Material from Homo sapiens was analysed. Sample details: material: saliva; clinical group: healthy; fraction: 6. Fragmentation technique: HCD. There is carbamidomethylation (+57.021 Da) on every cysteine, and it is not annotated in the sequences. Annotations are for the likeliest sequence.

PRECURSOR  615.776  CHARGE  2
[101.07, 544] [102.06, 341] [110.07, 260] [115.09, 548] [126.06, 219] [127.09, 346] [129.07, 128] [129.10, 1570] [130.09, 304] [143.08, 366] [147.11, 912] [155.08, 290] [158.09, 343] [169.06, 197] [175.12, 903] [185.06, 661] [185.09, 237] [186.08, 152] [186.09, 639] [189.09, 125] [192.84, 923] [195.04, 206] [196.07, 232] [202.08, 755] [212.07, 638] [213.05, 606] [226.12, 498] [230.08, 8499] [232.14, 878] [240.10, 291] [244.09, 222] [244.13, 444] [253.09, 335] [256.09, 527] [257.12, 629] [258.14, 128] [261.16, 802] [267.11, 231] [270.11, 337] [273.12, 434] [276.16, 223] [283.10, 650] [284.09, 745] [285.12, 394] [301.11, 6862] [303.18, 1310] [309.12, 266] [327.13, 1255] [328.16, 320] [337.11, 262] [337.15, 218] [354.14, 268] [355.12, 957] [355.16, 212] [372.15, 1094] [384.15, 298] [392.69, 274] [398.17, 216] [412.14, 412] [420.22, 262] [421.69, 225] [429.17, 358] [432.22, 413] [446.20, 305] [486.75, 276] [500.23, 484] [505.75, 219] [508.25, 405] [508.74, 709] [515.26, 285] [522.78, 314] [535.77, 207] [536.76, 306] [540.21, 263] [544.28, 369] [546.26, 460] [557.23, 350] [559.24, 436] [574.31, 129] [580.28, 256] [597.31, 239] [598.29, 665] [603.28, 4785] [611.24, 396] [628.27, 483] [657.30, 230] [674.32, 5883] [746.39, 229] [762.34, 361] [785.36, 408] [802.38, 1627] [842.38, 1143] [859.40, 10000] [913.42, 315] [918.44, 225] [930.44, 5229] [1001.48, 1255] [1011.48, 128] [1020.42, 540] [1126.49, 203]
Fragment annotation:
  175.12 y1 +R
  232.14 y2 +G
  303.18 y3 +A
  432.22 y4 +E
  546.26 y5 +N
  603.28 y6 +G
  674.32 y7 +A
  802.38 y8 +Q
  859.40 y9 +G
  930.44 y10 +A
  1001.48 y11 +A
  230.08 b2 +DN
  301.11 b3 +A
  372.15 b4 +A
  429.17 b5 +G
  557.23 b6 +Q
  628.27 b7 +A
  158.09 y1-NH3
  657.30 y7-NH3
  785.36 y8-NH3
  392.69 y8-H2O 2+
  842.38 y9-NH3
  421.69 y9-NH3 2+
  913.42 y10-NH3
  212.07 b2-H2O
  213.05 b2-NH3
  283.10 b3-H2O
  284.09 b3-NH3
  354.14 b4-H2O
  355.12 b4-NH3
  412.14 b5-NH3
  540.21 b6-NH3
  611.24 b7-NH3
  202.08 a2
  273.12 a3
  115.09 int AA-CO
  129.07 int AG
  143.08 int AA
  186.09 int NA
  244.09 int NE
  257.12 int NAA
  328.16 int AAGQ
  101.07 Q immonium
  102.06 E immonium
Candidate sequences:
#1 DNAAGQAGNEAGR (99%)
Chemical formula: C46H75N19O21
Intensity explained: 75%
Backbone bonds with an ion: 11 of 12
Protein match: Suprabasin (SBSN, Q6UWP8)
Protein positions: 157-169
Precursor neutral mass: 1229.537 Da
Stretches of unproven order: D1-N2